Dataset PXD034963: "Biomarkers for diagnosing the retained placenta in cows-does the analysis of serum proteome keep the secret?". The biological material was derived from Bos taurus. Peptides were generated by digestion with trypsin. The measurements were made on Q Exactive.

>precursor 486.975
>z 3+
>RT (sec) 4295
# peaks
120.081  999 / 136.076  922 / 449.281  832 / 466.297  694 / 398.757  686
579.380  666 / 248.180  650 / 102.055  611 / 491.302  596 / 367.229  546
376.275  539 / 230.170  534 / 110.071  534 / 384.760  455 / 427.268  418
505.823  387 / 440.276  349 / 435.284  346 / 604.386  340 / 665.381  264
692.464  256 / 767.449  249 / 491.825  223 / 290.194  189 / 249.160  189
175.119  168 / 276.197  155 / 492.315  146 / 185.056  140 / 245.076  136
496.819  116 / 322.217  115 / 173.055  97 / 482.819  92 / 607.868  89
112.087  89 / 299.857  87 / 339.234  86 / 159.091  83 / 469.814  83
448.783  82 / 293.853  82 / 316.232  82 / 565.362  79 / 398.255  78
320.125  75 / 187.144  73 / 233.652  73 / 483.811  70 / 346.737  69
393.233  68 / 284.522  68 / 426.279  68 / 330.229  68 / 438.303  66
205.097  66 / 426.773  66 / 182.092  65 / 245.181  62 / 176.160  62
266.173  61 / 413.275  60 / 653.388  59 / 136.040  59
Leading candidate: [+229.1629]-HVLIYLDK[+229.1629] (very high)
Mods: a TMT 6/10/11-plex tag on the N-terminus and a TMT 6/10/11-plex tag on K8; Chemical formula: C64[13C]8H117N13[15N]2O16; Calculated mass: 1457.9012 Da; Intensity explained: 40%; Bond coverage: 7 of 7; Protein's organism: Bos taurus; Measured neutral mass: 1457.903 Da; Order not shown by the fragments: none
Annotation:
- 110.071: immonium H
- 136.076: immonium Y
- 230.170: cleaved tag
- 233.652: b2++
- 290.194: b3++
- 339.234: a1
- 346.737: b4++
- 367.229: b1
- 376.275: y1
- 438.303: a2
- 466.297: b2
- 491.302: y2
- 579.380: b3
- 604.386: y3
- 692.464: b4
- 767.449: y4